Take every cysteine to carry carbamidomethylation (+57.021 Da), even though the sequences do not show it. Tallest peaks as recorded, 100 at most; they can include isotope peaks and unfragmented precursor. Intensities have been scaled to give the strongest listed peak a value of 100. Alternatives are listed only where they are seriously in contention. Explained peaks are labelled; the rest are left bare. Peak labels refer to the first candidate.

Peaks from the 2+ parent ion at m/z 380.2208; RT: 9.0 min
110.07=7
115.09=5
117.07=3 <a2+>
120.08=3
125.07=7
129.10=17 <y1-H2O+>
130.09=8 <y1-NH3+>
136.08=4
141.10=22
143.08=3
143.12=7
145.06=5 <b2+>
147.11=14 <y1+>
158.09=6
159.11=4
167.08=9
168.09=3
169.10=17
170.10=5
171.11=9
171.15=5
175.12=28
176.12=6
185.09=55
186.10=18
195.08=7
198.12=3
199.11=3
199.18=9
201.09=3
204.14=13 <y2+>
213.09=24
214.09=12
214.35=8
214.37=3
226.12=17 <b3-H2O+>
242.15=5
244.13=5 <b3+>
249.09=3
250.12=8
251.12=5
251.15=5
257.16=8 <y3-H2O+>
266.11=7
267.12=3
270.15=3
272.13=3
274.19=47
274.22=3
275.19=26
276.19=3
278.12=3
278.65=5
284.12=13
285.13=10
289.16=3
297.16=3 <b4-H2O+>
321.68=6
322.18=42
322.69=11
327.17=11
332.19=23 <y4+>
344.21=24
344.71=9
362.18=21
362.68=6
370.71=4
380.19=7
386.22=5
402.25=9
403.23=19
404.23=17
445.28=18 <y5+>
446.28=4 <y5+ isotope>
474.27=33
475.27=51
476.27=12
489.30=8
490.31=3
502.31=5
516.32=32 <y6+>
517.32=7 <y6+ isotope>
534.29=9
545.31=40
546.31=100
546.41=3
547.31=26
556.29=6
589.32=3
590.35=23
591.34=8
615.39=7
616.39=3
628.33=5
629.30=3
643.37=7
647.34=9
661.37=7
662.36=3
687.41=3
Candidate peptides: {"GSVAIGAGK": 0.90}
Formula: C32H58N10O11 | Precursor mass error: -2.1 ppm | Backbone bonds with an ion: 6 of 8 | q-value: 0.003 | Species: Danio rerio | Neutral mass: 758.427 Da

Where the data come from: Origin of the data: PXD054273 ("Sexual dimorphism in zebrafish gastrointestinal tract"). The sample was sourced from Danio rerio. The sample: material: gastrointestinal tract. Peptides were produced with trypsin as the protease. Precursors were fragmented using HCD; instrument: Q Exactive HF.